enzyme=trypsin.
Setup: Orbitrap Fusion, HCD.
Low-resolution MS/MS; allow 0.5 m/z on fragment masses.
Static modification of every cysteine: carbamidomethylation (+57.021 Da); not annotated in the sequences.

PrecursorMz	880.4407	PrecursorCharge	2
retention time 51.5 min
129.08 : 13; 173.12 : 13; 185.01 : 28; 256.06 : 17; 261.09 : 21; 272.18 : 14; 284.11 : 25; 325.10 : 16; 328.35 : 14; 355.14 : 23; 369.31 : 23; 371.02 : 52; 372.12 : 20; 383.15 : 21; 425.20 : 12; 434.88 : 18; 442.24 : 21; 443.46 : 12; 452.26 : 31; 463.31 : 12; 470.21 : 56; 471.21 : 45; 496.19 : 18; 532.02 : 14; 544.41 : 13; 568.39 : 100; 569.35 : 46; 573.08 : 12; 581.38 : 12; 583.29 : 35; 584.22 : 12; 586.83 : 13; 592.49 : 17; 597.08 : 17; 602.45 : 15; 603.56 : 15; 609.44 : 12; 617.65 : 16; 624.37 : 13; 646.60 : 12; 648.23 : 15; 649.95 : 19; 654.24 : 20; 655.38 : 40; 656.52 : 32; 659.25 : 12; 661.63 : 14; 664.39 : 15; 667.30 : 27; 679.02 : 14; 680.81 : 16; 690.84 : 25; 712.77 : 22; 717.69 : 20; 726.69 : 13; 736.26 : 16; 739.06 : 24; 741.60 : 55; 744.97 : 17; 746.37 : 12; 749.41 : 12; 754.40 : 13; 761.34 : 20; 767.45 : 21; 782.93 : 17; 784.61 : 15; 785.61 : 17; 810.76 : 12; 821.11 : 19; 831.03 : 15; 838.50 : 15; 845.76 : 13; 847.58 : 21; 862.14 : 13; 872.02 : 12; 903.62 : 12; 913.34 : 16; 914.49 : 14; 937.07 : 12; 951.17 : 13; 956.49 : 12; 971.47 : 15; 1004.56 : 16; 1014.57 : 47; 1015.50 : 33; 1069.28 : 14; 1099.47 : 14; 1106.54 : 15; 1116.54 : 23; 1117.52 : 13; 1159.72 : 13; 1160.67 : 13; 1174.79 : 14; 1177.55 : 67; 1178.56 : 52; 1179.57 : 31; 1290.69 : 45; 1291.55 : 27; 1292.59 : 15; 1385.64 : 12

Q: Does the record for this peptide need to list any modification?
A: No, none.

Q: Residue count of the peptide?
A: 16 residues.

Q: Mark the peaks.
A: 568.39 = y5 | 1177.55 = y10 | 470.21 = b5 | 371.02 = b4 | 1178.56 = y10 M+1 | 1014.57 = y9 | 569.35 = y5 M+1 | 1290.69 = y11 | 655.38 = y6 | 583.29 = b6 | 1015.50 = y9 M+1 | 452.26 = b5-H2O | 185.01 = b2 | 1291.55 = y11 M+1 | 442.24 = a5 | 847.58 = b8 | 261.09 = y2 | 256.06 = b3 | 913.34 = y8 | 129.08 = y1-H2O | 746.37 = b7 | 584.22 = b6 M+1

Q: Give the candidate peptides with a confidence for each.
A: SPADVIYTEESPPLNK - confident

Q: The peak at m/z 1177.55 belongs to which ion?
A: m/z 1177.55 is labelled y10, which refers to the last 10 residues (YTEESPPLNK), charge 1+.

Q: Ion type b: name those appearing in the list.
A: b2, b3, b4, b5, b6, b7 and b8.

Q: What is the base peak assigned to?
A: The peak at m/z 568.39 is assigned to y5, which represents the last 5 residues (PPLNK), charge 1+.

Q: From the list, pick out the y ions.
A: y2, y5, y6, y8, y9, y10 and y11.